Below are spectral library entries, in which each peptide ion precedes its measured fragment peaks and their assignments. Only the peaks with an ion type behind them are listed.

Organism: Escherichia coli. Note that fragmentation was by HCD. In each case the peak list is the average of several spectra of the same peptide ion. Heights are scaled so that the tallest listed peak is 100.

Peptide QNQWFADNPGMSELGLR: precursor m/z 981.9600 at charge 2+
959.499:100 <y9>
1406.681:70 <y13>
1259.606:68 <y12>
354.140:59 <b3-NH3>
1073.541:58 <y10>
371.166:43 <b3>
540.220:42 <b4-NH3>
1188.570:41 <y11>
175.119:38 <y1>
243.109:37 <b2>
1592.756:30 <y14>
243.134:30 <EL internal>
226.082:24 <b2-NH3>
215.139:22 <EL-CO internal>
972.953:21 <prec-H2O 2+>
674.388:20 <y6>
353.155:19 <b3-H2O>
345.224:18 <y3>
225.098:16 <b2-H2O>
458.308:15 <y4>
159.092:15 <imm. W>
687.290:14 <b5-NH3>
557.245:13 <b4>
862.447:12 <y8>
212.103:12 <NP internal>
Match confidence: confident

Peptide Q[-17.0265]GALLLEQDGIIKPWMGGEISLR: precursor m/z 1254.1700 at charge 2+
1145.583:100 <y10>
466.269:51 <b5>
1273.675:33 <y11>
353.184:27 <b4>
1386.764:24 <y12>
1556.871:23 <y14>
579.356:22 <b6>
778.940:16 <y14 2+>
325.189:15 <a4>
175.120:11 <y1>
1929.996:10 <y17 13C>
1245.654:10 <prec-NH3 2+>
438.273:9 <a5>
1008.500:9 <b10>
836.455:8 <b8>
862.443:8 <y8>
471.296:7 <y4-NH3>
708.396:7 <b7>
1928.992:7 <y17>
1128.550:6 <y10-NH3>
900.483:6 <y16 2+>
1048.526:6 <y9>
375.237:6 <y3>
Match confidence: confident